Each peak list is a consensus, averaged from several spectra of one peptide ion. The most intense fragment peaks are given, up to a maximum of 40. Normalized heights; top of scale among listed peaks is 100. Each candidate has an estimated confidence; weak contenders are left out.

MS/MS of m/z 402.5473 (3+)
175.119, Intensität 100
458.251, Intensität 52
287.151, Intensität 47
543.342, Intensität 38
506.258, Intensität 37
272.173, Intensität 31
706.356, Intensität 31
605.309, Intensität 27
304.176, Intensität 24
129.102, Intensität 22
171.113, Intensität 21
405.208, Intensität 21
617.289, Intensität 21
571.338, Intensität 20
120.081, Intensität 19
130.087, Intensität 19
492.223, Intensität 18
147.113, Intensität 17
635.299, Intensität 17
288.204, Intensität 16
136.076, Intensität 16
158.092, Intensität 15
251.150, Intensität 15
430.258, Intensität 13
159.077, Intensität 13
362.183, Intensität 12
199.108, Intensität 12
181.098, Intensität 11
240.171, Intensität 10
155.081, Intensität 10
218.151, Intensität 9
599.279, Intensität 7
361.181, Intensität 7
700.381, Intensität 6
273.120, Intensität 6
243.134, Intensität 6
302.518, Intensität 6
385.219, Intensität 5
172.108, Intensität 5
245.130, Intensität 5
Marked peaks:
175.119 → y1
405.208 → y3
506.258 → y4
635.299 → y5
304.176 → b2
458.251 → b4
571.338 → b5
700.381 → b6
158.092 → y1-NH3
617.289 → y5-H2O
287.151 → b2-NH3
430.258 → a4
543.342 → a5
155.081 → internal PG
171.113 → internal GI
243.134 → internal IE
120.081 → imm F
Assignment: FRPGIETTER - 0.99
Backbone bonds with an ion: 6 of 9
Organism: Escherichia coli
Residues the ladder does not order: F1-R2, P3-G4, T8-E9

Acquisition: Sample origin: Escherichia coli. Ions fragmented via HCD.